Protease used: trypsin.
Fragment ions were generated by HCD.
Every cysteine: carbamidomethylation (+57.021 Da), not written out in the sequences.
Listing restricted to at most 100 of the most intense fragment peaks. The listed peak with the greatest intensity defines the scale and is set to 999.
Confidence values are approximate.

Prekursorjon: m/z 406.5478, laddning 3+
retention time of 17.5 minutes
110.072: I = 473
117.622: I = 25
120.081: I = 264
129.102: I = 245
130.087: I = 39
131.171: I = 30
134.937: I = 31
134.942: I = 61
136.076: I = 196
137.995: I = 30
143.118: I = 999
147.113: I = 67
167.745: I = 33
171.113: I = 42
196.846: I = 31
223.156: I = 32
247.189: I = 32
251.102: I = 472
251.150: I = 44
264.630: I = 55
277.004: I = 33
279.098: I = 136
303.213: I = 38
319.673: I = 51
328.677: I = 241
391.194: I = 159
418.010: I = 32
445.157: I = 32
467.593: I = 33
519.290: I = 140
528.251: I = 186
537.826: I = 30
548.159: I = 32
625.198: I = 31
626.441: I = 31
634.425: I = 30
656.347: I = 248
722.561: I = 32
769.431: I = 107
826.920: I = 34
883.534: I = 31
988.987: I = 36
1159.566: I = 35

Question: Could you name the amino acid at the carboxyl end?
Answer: K, that is, lysine.

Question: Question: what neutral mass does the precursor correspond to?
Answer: From (m/z − 1.00728) × 3 we get 1216.622 Da.

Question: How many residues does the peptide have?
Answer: Residues: 10.

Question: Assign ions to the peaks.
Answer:
mz,ion
147.11,y1
303.21,y2
519.29,y4
656.35,y5
328.68,y5++
769.43,y6
171.11,b2
129.10,y1-H2O
130.09,y1-NH3
319.67,y5-H2O++
143.12,a2
223.16,int LH-CO
251.10,int DY-CO
251.15,int LH
279.10,int DY
110.07,immonium H
136.08,immonium Y

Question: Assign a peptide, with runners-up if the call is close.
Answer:
1. GLDYLHSERK	99%

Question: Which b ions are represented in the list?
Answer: b2.